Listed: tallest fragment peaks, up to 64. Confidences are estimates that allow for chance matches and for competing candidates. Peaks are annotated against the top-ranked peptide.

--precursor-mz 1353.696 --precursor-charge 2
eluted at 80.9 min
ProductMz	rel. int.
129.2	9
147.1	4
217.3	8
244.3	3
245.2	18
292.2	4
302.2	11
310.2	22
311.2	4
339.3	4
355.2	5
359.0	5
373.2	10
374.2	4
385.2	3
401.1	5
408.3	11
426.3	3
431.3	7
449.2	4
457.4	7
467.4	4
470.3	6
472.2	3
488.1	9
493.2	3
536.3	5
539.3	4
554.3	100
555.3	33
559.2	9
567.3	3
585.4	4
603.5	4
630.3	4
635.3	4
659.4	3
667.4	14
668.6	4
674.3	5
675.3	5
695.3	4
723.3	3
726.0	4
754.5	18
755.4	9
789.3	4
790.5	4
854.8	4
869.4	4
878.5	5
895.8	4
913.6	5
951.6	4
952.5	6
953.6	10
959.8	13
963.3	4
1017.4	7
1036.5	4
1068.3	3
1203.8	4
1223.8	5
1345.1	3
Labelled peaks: 554.3: y_4, 555.3: y_4 13C, 310.2: y_2, 754.5: y_6, 667.4: y_5, 959.8: y_17(2+), 302.2: b_3, 129.2: y_1-18, 559.2: b_5, 755.4: y_6 13C, 431.3: b_4, 457.4: y_3, 952.5: y_8, 536.3: y_4-18, 1223.8: y_11, 674.3: b_6, 895.8: y_16(2+), 790.5: y_14(2+), 292.2: y_2-18, 789.3: b_7, 147.1: y_1
Call: SVDEQDDKPLKVEGVDVVSLPFYK (confidence 99%)
PTMs: none | Calculated mass: 2705.3800 Da | Explained intensity: 57% | Bonds covered: 15 of 23 | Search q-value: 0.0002 | Observed mass: 2705.377 Da | Order not shown by the fragments: S1-D3, P9-L10, K11-E13, G14-D16

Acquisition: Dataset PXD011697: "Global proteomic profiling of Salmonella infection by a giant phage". Conditions of this sample: organism: Salmonella enterica serovar Typhimurium; material: cells; medium: M9CA medium with glucose. Protease used: trypsin. For these measurements the instrument was Orbitrap Fusion Lumos. Expect fragment mass errors of up to 0.5 m/z.